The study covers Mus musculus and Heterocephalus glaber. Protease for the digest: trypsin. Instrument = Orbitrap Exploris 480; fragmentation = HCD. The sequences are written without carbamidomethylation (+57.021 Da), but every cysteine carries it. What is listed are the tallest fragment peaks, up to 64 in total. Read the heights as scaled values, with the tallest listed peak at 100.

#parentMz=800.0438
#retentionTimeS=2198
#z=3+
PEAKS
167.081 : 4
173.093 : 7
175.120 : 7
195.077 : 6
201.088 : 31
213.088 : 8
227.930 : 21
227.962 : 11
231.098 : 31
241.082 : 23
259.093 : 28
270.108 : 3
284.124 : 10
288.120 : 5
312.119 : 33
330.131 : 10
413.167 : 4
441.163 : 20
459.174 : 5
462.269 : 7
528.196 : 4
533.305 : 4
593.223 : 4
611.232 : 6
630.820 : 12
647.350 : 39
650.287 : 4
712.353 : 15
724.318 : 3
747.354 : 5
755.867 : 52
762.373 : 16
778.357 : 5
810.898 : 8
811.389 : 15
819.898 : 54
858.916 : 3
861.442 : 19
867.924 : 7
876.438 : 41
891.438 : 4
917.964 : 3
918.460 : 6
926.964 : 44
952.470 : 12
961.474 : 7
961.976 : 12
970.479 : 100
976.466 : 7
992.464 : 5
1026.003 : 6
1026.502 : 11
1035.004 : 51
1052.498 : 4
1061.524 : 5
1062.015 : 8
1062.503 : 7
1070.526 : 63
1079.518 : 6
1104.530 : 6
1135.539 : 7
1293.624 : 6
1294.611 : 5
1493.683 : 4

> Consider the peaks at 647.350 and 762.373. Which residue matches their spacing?
The observed gap, 115.023, agrees with the residue mass of aspartate (D), 115.027.

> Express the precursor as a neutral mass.
The m/z less the proton mass (1.00728), all multiplied by 3, is 2397.110 Da.

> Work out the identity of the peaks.
175.120 y_1 +R | 462.269 y_4 +SLS | 533.305 y_5 +A | 647.350 y_6 +N | 762.373 y_7 +D | 861.442 y_8 +V | 976.466 y_9 +D | 1104.530 y_10 +Q | 630.820 y_11 2+ +R | 712.353 y_12 2+ +Y | 755.867 y_13 2+ +S | 819.898 y_14 2+ +Q | 876.438 y_15 2+ +L | 926.964 y_16 2+ +T | 970.479 y_17 2+ +S | 1035.004 y_18 2+ +E | 1070.526 y_19 2+ +A | 259.093 b_2 +EE | 330.131 b_3 +A | 459.174 b_4 +E | 747.354 y_13-NH3 2+ | 810.898 y_14-H2O 2+ | 811.389 y_14-NH3 2+ | 867.924 y_15-NH3 2+ | 917.964 y_16-H2O 2+ | 961.474 y_17-H2O 2+ | 1026.003 y_18-H2O 2+ | 1061.524 y_19-H2O 2+ | 1062.015 y_19-NH3 2+ | 241.082 b_2-H2O | 312.119 b_3-H2O | 441.163 b_4-H2O | 528.196 b_5-H2O | 231.098 a_2 | 173.093 int. EA-CO | 201.088 int. EA | 270.108 int. AES-H2O | 288.120 int. AES | 918.460 y_16-H2O 2+ M+1 | 961.976 y_17-H2O 2+ M+1 | 1026.502 y_18-H2O 2+ M+1

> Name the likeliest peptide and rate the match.
EEAESTLQSYRQDVDNASLSR, 99%